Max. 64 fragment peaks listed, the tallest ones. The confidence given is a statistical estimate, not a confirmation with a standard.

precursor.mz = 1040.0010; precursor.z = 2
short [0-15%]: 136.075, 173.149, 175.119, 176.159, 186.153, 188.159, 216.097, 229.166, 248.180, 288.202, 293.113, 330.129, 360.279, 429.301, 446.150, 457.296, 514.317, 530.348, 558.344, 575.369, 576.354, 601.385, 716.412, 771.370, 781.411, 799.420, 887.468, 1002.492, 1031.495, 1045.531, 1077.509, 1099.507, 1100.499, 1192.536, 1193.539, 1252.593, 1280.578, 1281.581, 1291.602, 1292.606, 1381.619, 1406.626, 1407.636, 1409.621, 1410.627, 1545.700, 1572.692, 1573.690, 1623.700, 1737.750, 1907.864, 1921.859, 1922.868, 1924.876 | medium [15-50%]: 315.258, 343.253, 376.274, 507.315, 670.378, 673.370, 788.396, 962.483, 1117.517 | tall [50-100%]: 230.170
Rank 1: (tmt)-INTDDVDDYEYMK(tmt) 0.99
Chemical formula: C85[13C]8H141N17[15N]2O32S
Error: -2.2 ppm
Explained intensity: 89%
Precursor neutral mass: 2077.987 Da
Identified fragments: 136.075 -> immonium Y, 216.097 -> int(NT), 230.170 -> tag ion, 293.113 -> int(YE), 315.258 -> a1, 330.129 -> int(DDV), 343.253 -> b1, 376.274 -> y1, 429.301 -> a2, 446.150 -> int(NTDD), 457.296 -> b2, 507.315 -> y2, 530.348 -> a3, 558.344 -> b3, 670.378 -> y3, 673.370 -> b4, 771.370 -> b5-NH3, 781.411 -> y4-H2O, 788.396 -> b5, 799.420 -> y4, 887.468 -> b6, 962.483 -> y5, 1002.492 -> b7, 1031.495 -> parent-NH3++, 1077.509 -> y6, 1099.507 -> b8-H2O, 1100.499 -> b8-NH3, 1117.517 -> b8, 1192.536 -> y7, 1193.539 -> y7 13C, 1252.593 -> a9, 1280.578 -> b9, 1281.581 -> b9 13C, 1291.602 -> y8, 1292.606 -> y8 13C, 1381.619 -> a10, 1406.626 -> y9, 1407.636 -> y9 13C, 1409.621 -> b10, 1410.627 -> b10 13C, 1572.692 -> b11, 1573.690 -> b11 13C

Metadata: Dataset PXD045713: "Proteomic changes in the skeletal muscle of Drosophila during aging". This sample is of Drosophila melanogaster origin. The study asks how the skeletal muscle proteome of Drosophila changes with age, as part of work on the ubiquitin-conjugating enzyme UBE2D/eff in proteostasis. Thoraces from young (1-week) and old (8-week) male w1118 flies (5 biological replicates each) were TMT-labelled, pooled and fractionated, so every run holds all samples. Recorded for this sample: run type: fraction series; strain: w1118; material: thorax (skeletal muscle), male; mixed conditions: age 1 week and 8 weeks; fraction: 2. Protease used: trypsin. Fragmentation by HCD; spectra measured on Orbitrap Fusion.